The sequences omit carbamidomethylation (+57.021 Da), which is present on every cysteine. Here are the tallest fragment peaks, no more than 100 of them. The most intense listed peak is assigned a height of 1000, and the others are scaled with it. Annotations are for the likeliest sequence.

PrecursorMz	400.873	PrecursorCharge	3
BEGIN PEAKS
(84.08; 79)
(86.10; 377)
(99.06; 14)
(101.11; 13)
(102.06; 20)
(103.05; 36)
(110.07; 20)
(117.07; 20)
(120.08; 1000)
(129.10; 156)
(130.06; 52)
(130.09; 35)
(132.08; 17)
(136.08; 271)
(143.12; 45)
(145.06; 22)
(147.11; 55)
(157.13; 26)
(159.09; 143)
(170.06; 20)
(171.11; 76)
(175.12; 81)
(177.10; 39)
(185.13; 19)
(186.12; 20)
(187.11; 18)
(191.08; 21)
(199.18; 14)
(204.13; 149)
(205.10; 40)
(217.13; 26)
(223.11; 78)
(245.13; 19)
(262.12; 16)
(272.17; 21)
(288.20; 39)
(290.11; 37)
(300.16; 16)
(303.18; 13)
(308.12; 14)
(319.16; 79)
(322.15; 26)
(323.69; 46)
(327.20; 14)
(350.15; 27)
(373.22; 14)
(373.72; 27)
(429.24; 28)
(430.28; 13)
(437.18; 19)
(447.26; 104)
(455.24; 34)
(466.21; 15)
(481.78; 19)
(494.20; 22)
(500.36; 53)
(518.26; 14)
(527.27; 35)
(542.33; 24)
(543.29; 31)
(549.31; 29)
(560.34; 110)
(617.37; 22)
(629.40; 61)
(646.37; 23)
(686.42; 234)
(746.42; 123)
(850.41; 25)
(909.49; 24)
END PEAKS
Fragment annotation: imm. K-NH3 at 84.08 | imm. L/I at 86.10 | imm. K at 101.11 | internal GS-CO at 117.07 | imm. F at 120.08 | y1-H2O at 129.10 | y1-NH3 at 130.09 | imm. Y at 136.08 | internal GS at 145.06 | y1 at 147.11 | imm. W at 159.09 | a2 at 177.10 | y2-H2O at 186.12 | y2-NH3 at 187.11 | y2 at 204.13 | b2 at 205.10 | internal GSY-H2O at 290.11 | internal GSY at 308.12 | y3 at 319.16 | internal YW at 350.15 | y6(2+) at 373.72 | y4-H2O at 429.24 | b4-H2O at 437.18 | y4 at 447.26 | y7(2+) at 455.24 | internal GSYW at 494.20 | y9-H2O(2+) at 518.26 | y9(2+) at 527.27 | y5-H2O at 542.33 | internal WIKD at 543.29 | y5 at 560.34 | y6 at 746.42
Match: FGSYWIKDGK
Reliability: 99%
Close rivals: none
Theoretical neutral mass: 1199.5975 Da
Intensity explained: 71%
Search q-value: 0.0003
Order not fixed by the main ion series: none

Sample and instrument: Experimental condition: organism: Frankia alni; strain: ACN14a. Proteins were subjected to digestion with trypsin. Instrument = Q Exactive HF.